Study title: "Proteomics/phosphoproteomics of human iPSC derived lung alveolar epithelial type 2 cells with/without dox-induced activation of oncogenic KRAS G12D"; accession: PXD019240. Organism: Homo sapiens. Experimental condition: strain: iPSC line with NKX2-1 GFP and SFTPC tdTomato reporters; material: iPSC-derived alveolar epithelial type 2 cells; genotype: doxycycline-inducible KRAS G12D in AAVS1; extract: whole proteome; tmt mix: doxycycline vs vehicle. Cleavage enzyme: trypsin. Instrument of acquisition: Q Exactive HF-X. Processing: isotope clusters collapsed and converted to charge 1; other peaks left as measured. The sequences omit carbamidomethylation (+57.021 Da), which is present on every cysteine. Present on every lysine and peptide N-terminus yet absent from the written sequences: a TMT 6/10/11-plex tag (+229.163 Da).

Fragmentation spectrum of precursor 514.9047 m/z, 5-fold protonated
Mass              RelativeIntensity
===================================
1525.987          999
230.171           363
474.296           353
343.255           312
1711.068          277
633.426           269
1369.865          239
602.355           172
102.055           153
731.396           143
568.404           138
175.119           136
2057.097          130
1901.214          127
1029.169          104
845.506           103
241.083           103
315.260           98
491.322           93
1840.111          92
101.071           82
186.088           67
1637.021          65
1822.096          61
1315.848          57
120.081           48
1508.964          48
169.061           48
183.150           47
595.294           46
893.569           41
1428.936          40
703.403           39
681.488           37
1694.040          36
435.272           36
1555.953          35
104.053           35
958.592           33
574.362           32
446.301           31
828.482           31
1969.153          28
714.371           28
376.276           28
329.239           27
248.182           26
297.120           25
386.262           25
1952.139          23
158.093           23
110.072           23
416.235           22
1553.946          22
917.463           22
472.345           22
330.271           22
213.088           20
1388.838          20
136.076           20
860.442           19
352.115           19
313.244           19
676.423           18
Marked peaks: 175.119: y1+ +R, 633.426: y3+ +TK, 845.506: y5+ +PD, 958.592: y6+ +L, 1315.848: y7+ +K, 1428.936: y8+ +L, 1525.987: y9+ +P, 1711.068: y11+ +GQ, 1840.111: y12+ +E, 1969.153: y13+ +E, 343.255: b1+ +I, 474.296: b2+ +M, 602.355: b3+ +Q, 731.396: b4+ +E, 860.442: b5+ +E, 917.463: b6+ +G, 158.093: y1-NH3+, 828.482: y5-NH3+, 1508.964: y9-NH3+, 1637.021: y10-NH3+, 1694.040: y11-NH3+, 1822.096: y12-H2O+, 1952.139: y13-NH3+, 714.371: b4-NH3+, 315.260: a1+, 446.301: a2+, 574.362: a3+, 703.403: a4+, 186.088: internal-GQ, 213.088: internal-PD, 568.404: internal-PLK, 681.488: internal-PLKL, 893.569: internal-PLKLPD, 101.071: imm Q, 102.055: imm E, 104.053: imm M, 230.171: cleaved tag
Peptide call: IMQEEGQPLKLPDTKR
Confidence in the match: 99%
Runners-up: none found
Modified residues: only the fixed ones | Precursor mass error: +0.0 ppm | Cleavages seen: 13 of 15 | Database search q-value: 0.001 | Source protein: PAT complex subunit CCDC47 (CCDC47, Q96A33) | Protein's organism: Homo sapiens